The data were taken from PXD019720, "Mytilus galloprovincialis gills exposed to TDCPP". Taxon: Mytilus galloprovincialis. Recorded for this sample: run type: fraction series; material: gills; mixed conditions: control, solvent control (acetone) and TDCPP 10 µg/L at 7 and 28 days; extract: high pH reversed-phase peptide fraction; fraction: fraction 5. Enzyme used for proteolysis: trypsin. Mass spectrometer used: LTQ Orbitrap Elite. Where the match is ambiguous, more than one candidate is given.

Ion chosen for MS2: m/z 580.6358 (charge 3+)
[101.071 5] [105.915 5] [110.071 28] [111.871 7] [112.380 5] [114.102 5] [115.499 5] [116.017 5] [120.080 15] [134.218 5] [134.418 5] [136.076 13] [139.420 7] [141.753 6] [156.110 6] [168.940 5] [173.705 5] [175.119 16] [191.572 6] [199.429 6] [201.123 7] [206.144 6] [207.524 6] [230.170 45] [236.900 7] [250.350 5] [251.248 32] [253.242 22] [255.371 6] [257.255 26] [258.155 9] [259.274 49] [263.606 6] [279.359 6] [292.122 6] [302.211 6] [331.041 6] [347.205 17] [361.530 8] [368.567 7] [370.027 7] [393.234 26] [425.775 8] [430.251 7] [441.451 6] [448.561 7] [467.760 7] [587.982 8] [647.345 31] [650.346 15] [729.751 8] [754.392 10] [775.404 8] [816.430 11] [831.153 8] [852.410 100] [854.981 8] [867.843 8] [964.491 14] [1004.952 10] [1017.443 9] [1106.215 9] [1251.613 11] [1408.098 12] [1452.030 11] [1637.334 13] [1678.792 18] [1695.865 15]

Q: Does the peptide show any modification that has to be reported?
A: Yes, this peptide has a TMT 6/10/11-plex tag on the N-terminus.

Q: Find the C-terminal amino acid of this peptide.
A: Arginine (R)

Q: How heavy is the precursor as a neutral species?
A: 1738.886 Da, from (m/z − 1.00728) × 3.

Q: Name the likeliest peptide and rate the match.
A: {"(tmt)-YWASDLQNSVATR": "almost certain, 99%"}

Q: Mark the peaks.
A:
101.07 → immonium Q
136.08 → immonium Y
175.12 → y1+
230.17 → intact tag
258.16 → y2-H2O+
347.21 → y3+
393.23 → b1+
647.35 → y6+
650.35 → b3+
775.40 → y7+
852.41 → b5+

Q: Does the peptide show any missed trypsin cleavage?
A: Zero.

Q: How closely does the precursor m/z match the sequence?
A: Computed m/z 580.6353, giving +0.8 ppm error.

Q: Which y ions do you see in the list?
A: y1, y3, y6 and y7.

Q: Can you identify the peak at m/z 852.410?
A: m/z 852.410, ion b5+, the first 5 residues (YWASD), charge 1+.